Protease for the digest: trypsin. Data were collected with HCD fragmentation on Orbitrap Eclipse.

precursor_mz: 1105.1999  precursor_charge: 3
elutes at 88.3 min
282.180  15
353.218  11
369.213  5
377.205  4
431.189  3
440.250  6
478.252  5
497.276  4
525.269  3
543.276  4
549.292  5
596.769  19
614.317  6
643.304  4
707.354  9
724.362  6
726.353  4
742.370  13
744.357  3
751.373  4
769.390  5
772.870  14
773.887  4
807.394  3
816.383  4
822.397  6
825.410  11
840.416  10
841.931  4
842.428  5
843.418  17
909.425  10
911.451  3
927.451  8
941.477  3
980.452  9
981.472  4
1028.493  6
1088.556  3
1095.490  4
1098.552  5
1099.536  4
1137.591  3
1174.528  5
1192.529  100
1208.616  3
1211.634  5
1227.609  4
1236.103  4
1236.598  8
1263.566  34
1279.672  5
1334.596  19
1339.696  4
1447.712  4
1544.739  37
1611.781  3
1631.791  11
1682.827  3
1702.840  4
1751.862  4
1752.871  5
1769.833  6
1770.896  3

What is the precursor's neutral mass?
It is 3312.578 Da, since (m/z − 1.00728) × 3 gives that value.

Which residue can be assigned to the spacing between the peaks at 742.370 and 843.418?
The residue mass of threonine (T) is 101.048, which matches the gap of 101.048.

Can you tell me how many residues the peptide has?
Residues: 35.

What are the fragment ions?
ion	m/z
y3+ +TEK	377.205
y4+ +T	478.252
y5+ +A	549.292
y7+ +SA	707.354
y8+ +D	822.397
y9+ +S	909.425
y10+ +A	980.452
y11+ +D	1095.490
y12+ +P	1192.529
y12++	596.769
y13+ +A	1263.566
y14+ +A	1334.596
y15+ +L	1447.712
y15++	724.362
y16+ +P	1544.739
y16++	772.870
y17+ +S	1631.791
y17++	816.383
y18+ +A	1702.840
y26++	1236.103
b6+	543.276
b7+ +A	614.317
b8+ +Q	742.370
b9+ +T	843.418
b12+ +PSA	1098.552
b13+ +L	1211.634
b14+ +Q	1339.696
b17+ +GSQ	1611.781
b18+ +A	1682.827
b19+ +S	1769.833
y12-H2O+	1174.528
y17-H2O++	807.394
y26-NH3++	1227.609
b3-H2O+	282.180
b6-H2O+	525.269
b9-H2O+	825.410
b19-H2O+	1751.862
b19-NH3+	1752.871
prec-NH3+++	1099.536
int(PLAA)	353.218
int(PSAL)	369.213
int(PSALQ)	497.276
y26++ iso1	1236.598

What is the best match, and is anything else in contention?
1. VSLGDAAQTPSALQGSQASPLAAPDASDSAATTEK (confidence 0.99)

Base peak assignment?
The signal at m/z 1192.529 is annotated y12+: the last 12 residues (PDASDSAATTEK), charge 1+.

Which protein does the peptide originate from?
Partner of Y14 and mago isoform X1 (Pym1, A0A9J7J939), residues 207 to 241 (not unique: other genes encoding it, 1).

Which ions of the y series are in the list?
y3, y4, y5, y7, y8, y9, y10, y11, y12, y13, y14, y15, y16, y17, y18 and y26.